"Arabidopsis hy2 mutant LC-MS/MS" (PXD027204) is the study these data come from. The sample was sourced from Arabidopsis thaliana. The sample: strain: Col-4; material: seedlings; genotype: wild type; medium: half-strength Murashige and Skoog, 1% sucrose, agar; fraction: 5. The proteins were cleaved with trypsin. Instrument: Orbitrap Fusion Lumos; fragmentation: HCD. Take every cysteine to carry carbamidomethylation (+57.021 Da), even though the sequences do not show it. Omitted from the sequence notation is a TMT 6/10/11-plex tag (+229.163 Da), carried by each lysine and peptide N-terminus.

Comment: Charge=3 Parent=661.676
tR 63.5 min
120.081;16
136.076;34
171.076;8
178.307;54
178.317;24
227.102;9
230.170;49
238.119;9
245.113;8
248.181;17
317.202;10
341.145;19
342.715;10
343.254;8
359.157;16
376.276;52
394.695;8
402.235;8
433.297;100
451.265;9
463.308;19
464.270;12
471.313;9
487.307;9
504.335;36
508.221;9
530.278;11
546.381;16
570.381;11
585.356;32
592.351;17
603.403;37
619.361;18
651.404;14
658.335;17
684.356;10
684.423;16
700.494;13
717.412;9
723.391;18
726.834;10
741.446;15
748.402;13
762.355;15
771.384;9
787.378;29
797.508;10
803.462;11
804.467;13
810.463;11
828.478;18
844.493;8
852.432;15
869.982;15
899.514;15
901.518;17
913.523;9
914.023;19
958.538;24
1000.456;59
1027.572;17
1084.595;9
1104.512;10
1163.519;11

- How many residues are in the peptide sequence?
  13 residues in total.

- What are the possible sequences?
  DNAQEFTSLEDQK
Match confidence: 99%

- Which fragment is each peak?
  y1: 376.276
tag ion: 230.170
y2: 504.335
b5: 787.378
y3: 619.361
b4: 658.335
immonium F: 120.081
y4: 748.402
b3: 530.278
b8-H2O: 1104.512
a1: 317.202
y2-NH3: 487.307

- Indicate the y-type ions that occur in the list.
  y1, y2, y3 and y4.

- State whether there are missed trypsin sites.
  There are none.

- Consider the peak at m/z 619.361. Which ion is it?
  At m/z 619.361: y3, corresponding to the last 3 residues (DQK), charge 1+.